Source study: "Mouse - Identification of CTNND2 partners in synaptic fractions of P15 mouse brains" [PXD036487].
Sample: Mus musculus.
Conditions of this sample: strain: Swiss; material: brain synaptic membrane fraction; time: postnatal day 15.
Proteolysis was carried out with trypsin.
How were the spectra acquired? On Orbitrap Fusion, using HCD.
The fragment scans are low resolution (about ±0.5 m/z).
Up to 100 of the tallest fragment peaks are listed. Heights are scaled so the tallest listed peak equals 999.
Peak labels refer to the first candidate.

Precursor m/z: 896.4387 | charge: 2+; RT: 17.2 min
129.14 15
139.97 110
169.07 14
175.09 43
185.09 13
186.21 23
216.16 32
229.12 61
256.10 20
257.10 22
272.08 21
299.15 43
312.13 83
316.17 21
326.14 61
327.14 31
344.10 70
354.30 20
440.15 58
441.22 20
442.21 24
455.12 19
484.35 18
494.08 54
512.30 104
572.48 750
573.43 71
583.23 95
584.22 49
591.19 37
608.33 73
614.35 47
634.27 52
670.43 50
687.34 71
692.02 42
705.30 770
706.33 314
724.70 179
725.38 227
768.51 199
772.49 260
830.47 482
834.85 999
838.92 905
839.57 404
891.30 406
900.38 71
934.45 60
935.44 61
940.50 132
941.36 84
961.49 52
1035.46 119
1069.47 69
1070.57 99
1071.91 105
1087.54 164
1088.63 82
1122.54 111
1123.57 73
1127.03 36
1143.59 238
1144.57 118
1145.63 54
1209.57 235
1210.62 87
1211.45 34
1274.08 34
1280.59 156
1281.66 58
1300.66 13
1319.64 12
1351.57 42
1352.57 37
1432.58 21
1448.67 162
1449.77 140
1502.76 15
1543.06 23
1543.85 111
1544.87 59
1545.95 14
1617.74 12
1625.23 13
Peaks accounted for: y1 (175.09) | a4 (229.12) | b4 (257.10) | y2 (312.13) | a5 (316.17) | b5-H2O (326.14) | b5 (344.10) | y3 (440.15) | b7 (512.30) | b8 (583.23) | b8 M+1 (584.22) | y5-NH3 (591.19) | y5 (608.33) | y6-H2O (687.34) | y6 (705.30) | y6 M+1 (706.33) | y14++ (724.70) | y15++ (768.51) | y8 (934.45) | y9 (1035.46) | b13-H2O (1069.47) | b13-NH3 (1070.57) | b13 (1087.54) | b13 M+1 (1088.63) | y10 (1122.54) | y10 M+1 (1123.57) | y11 (1209.57) | y11 M+1 (1210.62) | y12 (1280.59) | y13 (1351.57) | b16 (1352.57) | y14 (1448.67) | y14 M+1 (1449.77) | b18 (1617.74)
Call: AGGASPAASSTTQPPAQHR
Certainty: secure
Elemental formula: C73H118N26O27; Source protein: Interferon regulatory factor 2-binding protein 1 (Irf2bp1, Q8R3Y8); Organism: Mus musculus; Order not fixed by the main ion series: A1-A4, T12-Q13, P15-A16